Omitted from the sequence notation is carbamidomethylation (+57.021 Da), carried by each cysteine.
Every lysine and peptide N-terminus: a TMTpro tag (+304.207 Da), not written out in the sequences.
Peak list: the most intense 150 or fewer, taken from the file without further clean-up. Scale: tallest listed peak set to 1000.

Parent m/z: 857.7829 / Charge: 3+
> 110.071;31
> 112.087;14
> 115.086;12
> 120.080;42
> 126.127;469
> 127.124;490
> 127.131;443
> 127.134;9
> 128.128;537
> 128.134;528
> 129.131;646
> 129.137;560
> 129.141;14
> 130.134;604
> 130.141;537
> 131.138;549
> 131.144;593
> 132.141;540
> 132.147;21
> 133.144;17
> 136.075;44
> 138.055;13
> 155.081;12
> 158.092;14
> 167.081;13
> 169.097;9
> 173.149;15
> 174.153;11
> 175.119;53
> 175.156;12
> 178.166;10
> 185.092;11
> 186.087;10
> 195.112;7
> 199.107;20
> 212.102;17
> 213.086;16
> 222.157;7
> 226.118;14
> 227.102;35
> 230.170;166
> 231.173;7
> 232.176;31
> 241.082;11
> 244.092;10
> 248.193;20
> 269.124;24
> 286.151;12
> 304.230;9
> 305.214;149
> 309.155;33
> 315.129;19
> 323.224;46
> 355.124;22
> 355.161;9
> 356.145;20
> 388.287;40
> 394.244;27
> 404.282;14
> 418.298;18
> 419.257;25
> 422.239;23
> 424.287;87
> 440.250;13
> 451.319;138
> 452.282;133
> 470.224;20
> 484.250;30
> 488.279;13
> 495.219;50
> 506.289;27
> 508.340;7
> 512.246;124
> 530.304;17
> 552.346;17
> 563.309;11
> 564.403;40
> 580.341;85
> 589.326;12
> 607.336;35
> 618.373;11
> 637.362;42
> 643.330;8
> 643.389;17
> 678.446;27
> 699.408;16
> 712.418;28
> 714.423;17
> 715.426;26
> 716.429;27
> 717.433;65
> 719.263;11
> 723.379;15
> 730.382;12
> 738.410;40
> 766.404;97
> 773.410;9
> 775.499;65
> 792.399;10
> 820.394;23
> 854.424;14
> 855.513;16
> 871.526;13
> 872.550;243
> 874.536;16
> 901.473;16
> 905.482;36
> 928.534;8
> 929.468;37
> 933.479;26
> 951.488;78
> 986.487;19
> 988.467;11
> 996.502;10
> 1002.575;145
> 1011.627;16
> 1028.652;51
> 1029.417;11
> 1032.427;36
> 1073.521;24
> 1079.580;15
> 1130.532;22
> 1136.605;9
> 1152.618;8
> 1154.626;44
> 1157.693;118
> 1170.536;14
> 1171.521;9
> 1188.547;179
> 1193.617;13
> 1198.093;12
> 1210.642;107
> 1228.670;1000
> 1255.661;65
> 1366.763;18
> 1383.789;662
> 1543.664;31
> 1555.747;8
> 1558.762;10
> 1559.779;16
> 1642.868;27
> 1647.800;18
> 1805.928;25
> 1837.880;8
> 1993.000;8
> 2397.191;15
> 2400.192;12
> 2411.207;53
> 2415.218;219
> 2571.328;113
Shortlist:
* FQGEYGSDPEERPPNLK (prob. 0.99)
PTMs: only the fixed ones; Calculated monoisotopic mass: 2570.3262 Da; Precursor mass error: +0.3 ppm; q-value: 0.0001; Organism: Mus musculus; Neutral mass: 2570.327 Da
Assigned peaks: 112.087 imm. R-NH3, 120.080 imm. F, 126.127 tag reporter, 127.124 tag reporter, 127.131 tag reporter, 127.134 tag reporter, 128.128 tag reporter, 128.134 tag reporter, 129.131 tag reporter, 129.137 tag reporter, 129.141 tag reporter, 130.134 tag reporter, 130.141 tag reporter, 131.138 tag reporter, 131.144 tag reporter, 132.141 tag reporter, 132.147 tag reporter, 133.144 tag reporter, 136.075 imm. Y, 305.214 whole tag, 309.155 PPN internal, 315.129 QGE internal, 356.145 PEE internal, 422.239 PPNL internal, 424.287 a1+, 451.319 y1+, 452.282 b1+, 512.246 PEER internal, 552.346 a2+, 563.309 b2-NH3+, 564.403 y2+, 580.341 b2+, 637.362 b3+, 678.446 y3+, 738.410 a4+, 766.404 b4+, 775.499 y4+, 872.550 y5+, 901.473 a5+, 929.468 b5+, 986.487 b6+, 996.502 y15++, 1011.627 y6-NH3+, 1028.652 y6+, 1073.521 b7+, 1157.693 y7+, 1170.536 b8-H2O+, 1171.521 b8-NH3+, 1188.547 b8+, 1366.763 y9-NH3+, 1383.789 y9+, 1642.868 y12+, 1805.928 y13+, 2571.328 precursor+

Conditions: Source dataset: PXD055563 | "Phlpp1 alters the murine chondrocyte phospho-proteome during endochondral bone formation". Sampled organism(s): Mus musculus. Conditions of this sample: material: chondrocytes; extract: total protein (unenriched); fraction: 11. Peptides were generated by digestion with trypsin. Spectra were acquired on Orbitrap Fusion Lumos.